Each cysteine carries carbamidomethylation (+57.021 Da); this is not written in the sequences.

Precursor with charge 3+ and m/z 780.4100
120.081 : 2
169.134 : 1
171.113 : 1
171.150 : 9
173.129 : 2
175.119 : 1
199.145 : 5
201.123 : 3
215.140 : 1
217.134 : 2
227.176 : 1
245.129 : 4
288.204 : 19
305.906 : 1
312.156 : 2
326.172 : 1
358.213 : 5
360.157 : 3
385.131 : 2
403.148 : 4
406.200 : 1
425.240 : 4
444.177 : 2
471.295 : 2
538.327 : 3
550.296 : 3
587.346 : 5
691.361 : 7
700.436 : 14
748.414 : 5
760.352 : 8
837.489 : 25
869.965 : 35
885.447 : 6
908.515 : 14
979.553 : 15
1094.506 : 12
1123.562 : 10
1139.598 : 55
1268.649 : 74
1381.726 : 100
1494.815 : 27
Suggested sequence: VVADTDPFLLECAAHLIADIR (0.99)
Error: +3.9 ppm
Cleavages seen: 13 of 20
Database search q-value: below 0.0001
From protein: Putative transmembrane protein (BN1205_043935, V4YYS4)
Residues: 270-290
Taxon: Toxoplasma gondii
Neutral mass: 2338.208 Da
Residues whose order the peaks leave open: A3-D6, P7-F8, I17-D19
Peak labels: y1 = 175.119, y2 = 288.204, y5 = 587.346, y6 = 700.436, y7 = 837.489, y8 = 908.515, y9 = 979.553, y10 = 1139.598, y11 = 1268.649, y12 = 1381.726, y12(2+) = 691.361, y13 = 1494.815, y15(2+) = 869.965, b2 = 199.145, a2 = 171.150, internal VA = 171.113, internal PF-CO = 217.134, internal LL = 227.176, internal PF = 245.129, internal PFL = 358.213, internal DPF = 360.157, internal ADTD = 403.148, internal PFLL = 471.295, imm. F = 120.081

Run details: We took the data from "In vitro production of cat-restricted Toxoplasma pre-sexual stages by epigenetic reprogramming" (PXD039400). Species in the dataset: Homo sapiens and Toxoplasma gondii RH. Recorded for this sample: strain: RH AP2XII-1 mAID / AP2XI-2 mAID; material: infected human foreskin fibroblast cells; genotype: AP2XII-1 and AP2XI-2 conditional double knockdown (auxin-inducible degron); treatment: indole-3-acetic acid (AP2 depletion); time: 48 h; medium: DMEM with 10% fetal bovine serum. The sample was digested using trypsin. Which instrument? Q Exactive HF.